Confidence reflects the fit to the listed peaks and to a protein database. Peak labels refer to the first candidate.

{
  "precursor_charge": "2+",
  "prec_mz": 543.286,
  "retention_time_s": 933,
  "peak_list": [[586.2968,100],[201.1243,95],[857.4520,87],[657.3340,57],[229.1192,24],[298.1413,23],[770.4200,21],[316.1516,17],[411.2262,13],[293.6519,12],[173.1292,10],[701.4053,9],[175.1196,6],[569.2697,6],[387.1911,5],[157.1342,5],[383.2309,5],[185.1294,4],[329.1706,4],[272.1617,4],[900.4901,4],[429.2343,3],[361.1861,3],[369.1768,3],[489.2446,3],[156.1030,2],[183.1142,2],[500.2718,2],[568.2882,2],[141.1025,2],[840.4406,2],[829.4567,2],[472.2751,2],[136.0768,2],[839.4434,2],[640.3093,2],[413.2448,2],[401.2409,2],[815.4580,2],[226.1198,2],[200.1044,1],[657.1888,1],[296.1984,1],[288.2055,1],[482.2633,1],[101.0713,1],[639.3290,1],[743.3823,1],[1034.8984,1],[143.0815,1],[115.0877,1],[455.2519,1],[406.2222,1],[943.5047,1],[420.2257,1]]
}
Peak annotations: y1 = 175.1196; y3 = 361.1861; y4 = 489.2446; y5 = 586.2968; y5²⁺ = 293.6519; y6 = 657.3340; y6²⁺ = 329.1706; y7 = 770.4200; y8 = 857.4520; b2 = 229.1192; b3 = 316.1516; b4 = 429.2343; b5 = 500.2718; y5-H2O = 568.2882; y5-NH3 = 569.2697; y6-H2O = 639.3290; y6-NH3 = 640.3093; y8-H2O = 839.4434; y8-H2O²⁺ = 420.2257; b3-H2O = 298.1413; b4-H2O = 411.2262; b5-H2O = 482.2633; a2 = 201.1243; a4 = 401.2409; a5 = 472.2751; internal LA-CO = 157.1342; internal LA = 185.1294; internal PQ = 226.1198; internal SLA = 272.1617; immonium Q = 101.0713; y8-H2O 13C = 840.4406
Assignment: DISLAPQGER
Reliability: 99%
Formula: C45H76N14O17
Bond coverage: 7 of 9
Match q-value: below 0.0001
Protein: Adenosylhomocysteinase (ahcY, A0A8S0W2Z2)
Protein positions: 17-26
Stretches of unproven order: D1-I2, G8-E9

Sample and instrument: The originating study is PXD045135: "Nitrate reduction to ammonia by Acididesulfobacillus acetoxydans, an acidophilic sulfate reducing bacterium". Source organism: Acididesulfobacillus acetoxydans. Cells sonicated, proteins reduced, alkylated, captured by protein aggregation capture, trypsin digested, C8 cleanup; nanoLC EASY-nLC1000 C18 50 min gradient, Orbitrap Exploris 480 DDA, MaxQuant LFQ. Conditions of this sample: strain: DSM 29876; material: cells; medium: anoxic basal medium with glycerol and yeast extract; time: mid-exponential phase; treatment: nitrate as electron acceptor (20 mM nitrate). Cleaved with trypsin. Spectra were recorded on Orbitrap Exploris 480 using HCD fragmentation.